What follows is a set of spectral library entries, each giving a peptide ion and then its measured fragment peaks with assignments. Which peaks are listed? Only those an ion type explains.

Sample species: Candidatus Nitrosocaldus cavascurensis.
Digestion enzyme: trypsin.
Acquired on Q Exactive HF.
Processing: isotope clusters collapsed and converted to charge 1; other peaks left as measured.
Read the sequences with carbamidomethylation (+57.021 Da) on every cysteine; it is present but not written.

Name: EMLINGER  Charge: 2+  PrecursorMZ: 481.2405
Mz 86.097 | intensity 1.00 | ann immonium L/I,
Mz 475.225 | intensity 0.28 | ann y4,
Mz 588.309 | intensity 0.18 | ann y5,
Mz 701.393 | intensity 0.17 | ann y6,
Mz 233.095 | intensity 0.10 | ann a2,
Mz 261.090 | intensity 0.08 | ann b2,
Mz 175.119 | intensity 0.07 | ann y1,
Mz 361.183 | intensity 0.06 | ann y3,
Mz 102.055 | intensity 0.04 | ann a1,
Mz 458.199 | intensity 0.03 | ann y4-NH3,
Mz 356.163 | intensity 0.03 | ann b3-H2O,
Mz 243.079 | intensity 0.03 | ann b2-H2O,
Mz 84.045 | intensity 0.02 | ann immonium E-H2O,
Mz 87.056 | intensity 0.02 | ann immonium N
Est. probability: 98%